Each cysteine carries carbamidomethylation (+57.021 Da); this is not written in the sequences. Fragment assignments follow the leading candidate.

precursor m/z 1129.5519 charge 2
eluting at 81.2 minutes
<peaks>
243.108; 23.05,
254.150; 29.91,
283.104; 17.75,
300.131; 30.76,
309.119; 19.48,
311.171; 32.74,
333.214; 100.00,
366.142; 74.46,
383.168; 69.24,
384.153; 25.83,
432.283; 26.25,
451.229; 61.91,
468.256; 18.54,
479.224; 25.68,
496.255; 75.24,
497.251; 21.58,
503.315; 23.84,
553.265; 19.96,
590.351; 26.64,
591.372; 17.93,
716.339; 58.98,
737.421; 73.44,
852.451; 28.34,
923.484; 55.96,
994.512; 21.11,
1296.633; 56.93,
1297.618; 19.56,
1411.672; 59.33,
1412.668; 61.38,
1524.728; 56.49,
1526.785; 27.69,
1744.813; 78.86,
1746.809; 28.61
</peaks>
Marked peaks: y3 +SVK = 333.21; y4 +V = 432.28; y5 +A = 503.32; y6 +S = 590.35; y7 +F = 737.42; y8 +D = 852.45; y9 +A = 923.48; y10 +A = 994.51; y13 +SSQ = 1296.63; y14 +D = 1411.67; y15 +I = 1524.73; y17 +GY = 1744.81; b3 +GGQ = 243.11; b4 +G = 300.13; b4-17 = 283.10; b5-18 = 383.17; b5-17 = 384.15; b6-18 = 496.26; b7-18 = 553.27; b8-18 = 716.34; y14 iso1 = 1412.67
Assignment: GGQGTIGYIDSSQAADFSAVSVK (99%)
PTMs: none
Precursor error: +1.3 ppm
Explained intensity: 72%
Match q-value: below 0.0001
Observed mass: 2257.089 Da

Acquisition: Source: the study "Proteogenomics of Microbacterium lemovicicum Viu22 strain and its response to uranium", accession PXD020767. Derived from Microbacterium sp. LEw-1055. Shotgun proteomics of the bacterium Microbacterium lemovicicum Viu22 exposed to 10 µM uranyl nitrate versus an untreated control, sampled at 30 min, 4 h and 24 h. Proteins were identified against a database derived from the strain's complete genome. Sample details: strain: Viu22. Digested with trypsin. Acquisition instrument: Q Exactive HF.